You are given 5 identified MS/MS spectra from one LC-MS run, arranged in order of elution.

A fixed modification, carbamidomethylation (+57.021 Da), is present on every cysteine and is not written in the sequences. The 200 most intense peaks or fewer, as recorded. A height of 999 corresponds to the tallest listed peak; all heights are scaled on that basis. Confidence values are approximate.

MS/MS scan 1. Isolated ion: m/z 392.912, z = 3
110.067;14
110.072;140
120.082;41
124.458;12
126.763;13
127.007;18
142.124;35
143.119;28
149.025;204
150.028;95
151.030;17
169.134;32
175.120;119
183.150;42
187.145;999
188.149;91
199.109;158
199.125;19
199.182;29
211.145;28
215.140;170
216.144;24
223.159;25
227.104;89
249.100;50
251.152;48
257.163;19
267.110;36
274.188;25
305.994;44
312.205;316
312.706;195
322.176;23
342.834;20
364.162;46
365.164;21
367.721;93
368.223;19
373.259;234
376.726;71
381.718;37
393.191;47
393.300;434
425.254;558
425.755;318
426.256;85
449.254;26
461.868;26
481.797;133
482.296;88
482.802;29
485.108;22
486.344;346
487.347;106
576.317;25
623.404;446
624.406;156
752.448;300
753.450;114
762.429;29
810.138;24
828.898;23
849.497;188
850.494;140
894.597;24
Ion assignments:
187.145: a2
425.254: y7 2+
623.404: y5
486.344: y4
425.755: y7 2+ isotope
312.205: y5 2+
752.448: y6
373.259: y3
312.706: y5 2+ isotope
849.497: y7
215.140: b2
199.109: int PE-CO
624.406: y5 isotope
850.494: y7 isotope
110.072: imm(H)
481.797: y8 2+
175.120: y1
753.450: y6 isotope
487.347: y4 isotope
367.721: y6-H2O 2+
188.149: a2 isotope
227.104: int PE
482.296: y8 2+ isotope
426.256: y7 2+ 2nd isotope
376.726: y6 2+
249.100: int EH-H2O
251.152: int HI
364.162: int PEH
183.150: int LP-CO
267.110: int EH
482.802: y8 2+ 2nd isotope
211.145: int LP
274.188: y2
576.317: int PEHIV
223.159: int HI-CO
216.144: b2 isotope
365.164: int PEH isotope
368.223: y6-H2O 2+ isotope
257.163: y2-NH3
Likeliest peptide: TLLPEHIVVR (prob. 99%)
Modifications: none | Elemental formula: C54H93N15O14 | Matched intensity: 82% | Species: Homo sapiens

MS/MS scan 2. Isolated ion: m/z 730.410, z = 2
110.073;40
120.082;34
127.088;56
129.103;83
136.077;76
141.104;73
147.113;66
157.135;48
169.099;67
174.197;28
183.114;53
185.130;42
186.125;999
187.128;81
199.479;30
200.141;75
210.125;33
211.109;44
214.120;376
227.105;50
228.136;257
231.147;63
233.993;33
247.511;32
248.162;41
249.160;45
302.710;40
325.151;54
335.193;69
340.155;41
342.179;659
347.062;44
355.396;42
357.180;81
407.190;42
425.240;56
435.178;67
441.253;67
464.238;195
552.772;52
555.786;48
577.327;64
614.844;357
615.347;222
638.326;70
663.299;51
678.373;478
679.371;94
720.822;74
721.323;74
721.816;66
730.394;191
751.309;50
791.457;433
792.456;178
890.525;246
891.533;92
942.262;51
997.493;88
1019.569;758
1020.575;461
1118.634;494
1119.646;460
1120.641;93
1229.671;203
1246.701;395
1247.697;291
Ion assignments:
186.125: a2
1019.569: y9
342.179: b3
1118.634: y10
678.373: y6
1020.575: y9 isotope
1119.646: y10 isotope
791.457: y7
1246.701: y11
214.120: b2
614.844: y11-H2O 2+
1247.697: y11 isotope
228.136: int VQ
890.525: y8
615.347: y11-H2O 2+ isotope
1229.671: y11-NH3
464.238: y4
792.456: y7 isotope
679.371: y6 isotope
1120.641: y10 2nd isotope
891.533: y8 isotope
129.103: y1-H2O
187.128: a2 isotope
357.180: int QVE
200.141: int VQ-CO
335.193: y3
441.253: b4
147.113: y1
577.327: y5
325.151: b3-NH3
248.162: y2
Likeliest peptide: NVQVEVITIESTK (prob. 99%)
Modifications: none | Elemental formula: C63H110N16O23 | Matched intensity: 81% | Species: Homo sapiens

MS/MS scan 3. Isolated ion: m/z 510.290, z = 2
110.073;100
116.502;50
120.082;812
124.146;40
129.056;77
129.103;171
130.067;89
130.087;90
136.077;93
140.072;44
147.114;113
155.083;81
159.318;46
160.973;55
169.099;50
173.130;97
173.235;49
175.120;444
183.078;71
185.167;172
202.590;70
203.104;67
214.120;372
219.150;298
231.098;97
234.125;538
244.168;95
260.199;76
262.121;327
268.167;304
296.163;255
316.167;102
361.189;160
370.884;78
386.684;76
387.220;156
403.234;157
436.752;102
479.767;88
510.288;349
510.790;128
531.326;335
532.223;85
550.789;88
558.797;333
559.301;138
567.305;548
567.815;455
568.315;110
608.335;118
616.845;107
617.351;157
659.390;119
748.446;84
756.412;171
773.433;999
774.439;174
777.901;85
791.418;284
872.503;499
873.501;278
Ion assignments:
773.433: y6
120.082: imm(F)
872.503: y7
175.120: y1
214.120: int VN
510.288: parent 2+
531.326: y4
219.150: a2
873.501: y7 isotope
774.439: y6 isotope
756.412: y6-NH3
361.189: b3
403.234: y3
617.351: b5
387.220: y6 2+
510.790: parent 2+ isotope
659.390: y5
436.752: y7 2+
Likeliest peptide: FVNQKLDR (prob. 99%)
Modifications: none | Elemental formula: C45H74N14O13 | Matched intensity: 48% | Species: Homo sapiens

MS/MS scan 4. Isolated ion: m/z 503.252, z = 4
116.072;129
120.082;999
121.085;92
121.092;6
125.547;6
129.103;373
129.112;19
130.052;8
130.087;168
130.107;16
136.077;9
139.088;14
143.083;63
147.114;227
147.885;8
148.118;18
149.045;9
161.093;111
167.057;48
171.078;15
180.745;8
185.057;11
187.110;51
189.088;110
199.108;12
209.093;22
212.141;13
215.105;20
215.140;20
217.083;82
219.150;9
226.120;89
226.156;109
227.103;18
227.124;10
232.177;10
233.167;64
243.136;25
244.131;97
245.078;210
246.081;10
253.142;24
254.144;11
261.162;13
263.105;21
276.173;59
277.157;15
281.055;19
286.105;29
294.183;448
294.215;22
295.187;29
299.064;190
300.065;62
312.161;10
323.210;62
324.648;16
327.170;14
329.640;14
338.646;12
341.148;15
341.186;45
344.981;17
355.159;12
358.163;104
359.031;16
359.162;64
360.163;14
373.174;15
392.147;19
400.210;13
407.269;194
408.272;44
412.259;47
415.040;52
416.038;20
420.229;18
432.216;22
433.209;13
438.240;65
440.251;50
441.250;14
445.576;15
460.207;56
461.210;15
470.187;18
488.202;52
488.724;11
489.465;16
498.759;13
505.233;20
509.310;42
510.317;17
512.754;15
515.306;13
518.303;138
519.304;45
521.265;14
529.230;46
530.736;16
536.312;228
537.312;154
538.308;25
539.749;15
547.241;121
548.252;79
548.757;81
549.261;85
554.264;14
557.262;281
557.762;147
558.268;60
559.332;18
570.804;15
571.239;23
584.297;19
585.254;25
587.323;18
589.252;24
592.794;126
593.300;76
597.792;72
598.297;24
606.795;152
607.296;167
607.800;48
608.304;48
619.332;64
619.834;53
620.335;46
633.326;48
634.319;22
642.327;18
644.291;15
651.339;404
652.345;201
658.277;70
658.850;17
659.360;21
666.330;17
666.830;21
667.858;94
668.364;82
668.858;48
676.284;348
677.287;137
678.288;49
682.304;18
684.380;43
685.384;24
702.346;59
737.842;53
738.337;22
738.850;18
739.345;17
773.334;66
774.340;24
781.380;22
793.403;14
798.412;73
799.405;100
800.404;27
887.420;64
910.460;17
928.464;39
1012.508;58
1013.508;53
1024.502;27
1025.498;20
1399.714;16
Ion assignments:
120.082: imm(F)
294.183: y2
651.339: y5
129.103: y1-H2O
676.284: b6
557.262: b10 2+
536.312: y4
147.114: y1
245.078: int DE
652.345: y5 isotope
407.269: y3
130.087: y1-NH3
607.296: b11 2+ isotope
537.312: y4 isotope
606.795: b11 2+
557.762: b10 2+ isotope
518.303: y4-H2O
677.287: b6 isotope
547.241: b5
161.093: a2
189.088: b2
226.156: int PK
358.163: int DEL
244.131: int DK
667.858: y11 2+
121.085: imm(F) isotope
549.261: b10-H2O 2+ 2nd isotope
217.083: int TD
668.364: y11 2+ isotope
548.757: b10-H2O 2+ isotope
548.252: b10-H2O 2+
798.412: y6
597.792: b11-H2O 2+
658.277: b6-H2O
773.334: b7
438.240: int PPKD
359.162: int DKD
233.167: int LF-CO
619.332: y10 2+
323.210: int PPK
558.268: b10 2+ 2nd isotope
702.346: int PKDVFD
276.173: y2-H2O
1012.508: y8
460.207: int TDKD
619.834: y10 2+ isotope
737.842: b13 2+
1013.508: y8 isotope
488.202: int DKDE
187.110: int DV-CO
440.251: int PKDV
678.288: b6 2nd isotope
607.800: b11 2+ 2nd isotope
608.304: b11 2+ 3rd isotope
633.326: y5-H2O
620.335: y10 2+ 2nd isotope
529.230: b5-H2O
341.186: int PKD
519.304: y4-H2O isotope
408.272: y3 isotope
684.380: int PPKDVF
286.105: b3-H2O
295.187: y2 isotope
243.136: int EL
598.297: b11-H2O 2+ isotope
774.340: b7 isotope
685.384: int PPKDVF isotope
738.337: b13 2+ isotope
781.380: y6-NH3
634.319: y5-NH3
432.216: b4
209.093: int EP-H2O
263.105: int FD
215.105: int DV
215.140: int EL-CO
505.233: int FDEL
392.147: int FDE
227.103: int EP
587.323: int PKDVF
148.118: y1 isotope
658.850: y11-H2O 2+
461.210: int TDKD isotope
445.576: y11 3+
171.078: b2-H2O
373.174: int KDE
570.804: y9 2+
277.157: y2-NH3
360.163: int DKD isotope
441.250: int PKDV isotope
329.640: b6-H2O 2+
261.162: int LF
338.646: b6 2+
199.108: int EP-CO
246.081: int DE isotope
Likeliest peptide: STDKDEPPKDVFDELFK (prob. 99%)
Modifications: none | Elemental formula: C90H136N20O32 | Matched intensity: 80% | Species: Homo sapiens

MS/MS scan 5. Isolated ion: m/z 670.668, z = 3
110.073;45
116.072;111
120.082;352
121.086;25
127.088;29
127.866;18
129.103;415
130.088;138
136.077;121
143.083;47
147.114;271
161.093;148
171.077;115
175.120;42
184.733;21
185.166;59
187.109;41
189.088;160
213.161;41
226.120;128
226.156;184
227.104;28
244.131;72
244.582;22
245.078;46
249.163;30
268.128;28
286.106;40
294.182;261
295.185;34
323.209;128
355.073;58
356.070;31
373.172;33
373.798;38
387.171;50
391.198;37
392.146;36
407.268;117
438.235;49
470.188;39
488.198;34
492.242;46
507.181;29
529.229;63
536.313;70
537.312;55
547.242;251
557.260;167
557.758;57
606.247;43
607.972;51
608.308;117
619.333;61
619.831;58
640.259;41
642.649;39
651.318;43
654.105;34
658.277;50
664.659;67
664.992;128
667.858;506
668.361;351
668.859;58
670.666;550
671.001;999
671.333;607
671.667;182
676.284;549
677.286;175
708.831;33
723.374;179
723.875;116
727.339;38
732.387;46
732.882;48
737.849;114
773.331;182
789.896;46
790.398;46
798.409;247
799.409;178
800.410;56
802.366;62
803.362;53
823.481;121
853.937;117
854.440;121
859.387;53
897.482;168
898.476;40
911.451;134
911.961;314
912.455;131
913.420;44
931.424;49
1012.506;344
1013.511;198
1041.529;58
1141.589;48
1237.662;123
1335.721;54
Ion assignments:
671.001: parent 3+ isotope
671.333: parent 3+ 2nd isotope
670.666: parent 3+
676.284: b6
667.858: y11 2+
129.103: y1-H2O
120.082: imm(F)
668.361: y11 2+ isotope
1012.506: y8
147.114: y1
294.182: y2
547.242: b5
798.409: y6
1013.511: y8 isotope
226.156: int PK
773.331: b7
671.667: parent 3+ 3rd isotope
723.374: y12-H2O 2+
799.409: y6 isotope
677.286: b6 isotope
897.482: y7
557.260: b10 2+
189.088: b2
161.093: a2
130.088: y1-NH3
911.451: y15 2+
323.209: int PPK
664.992: parent-NH3 3+
1237.662: y10
854.440: y14 2+ isotope
407.268: y3
853.937: y14 2+
723.875: y12-H2O 2+ isotope
171.077: b2-H2O
737.849: b13 2+
244.131: int DK
536.313: y4
664.659: parent-H2O 3+
529.229: b5-H2O
802.366: b14 2+
619.333: y10 2+
619.831: y10 2+ isotope
668.859: y11 2+ 2nd isotope
557.758: b10 2+ isotope
800.410: y6 2nd isotope
607.972: y15 3+
387.171: b7 2+
658.277: b6-H2O
438.235: int PPKD
732.882: y12 2+ isotope
790.398: y13 2+ isotope
789.896: y13 2+
732.387: y12 2+
245.078: int DE
286.106: b3-H2O
391.198: y6-NH3 2+
392.146: int FDE
295.185: y2 isotope
488.198: int DKDE
373.172: int KDE
227.104: int EP
121.086: imm(F) isotope
Likeliest peptide: STDKDEPPKDVFDELFK (prob. 99%)
Modifications: none | Elemental formula: C90H136N20O32 | Matched intensity: 81% | Species: Homo sapiens

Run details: Taxon: Homo sapiens. The fragmentation method was HCD.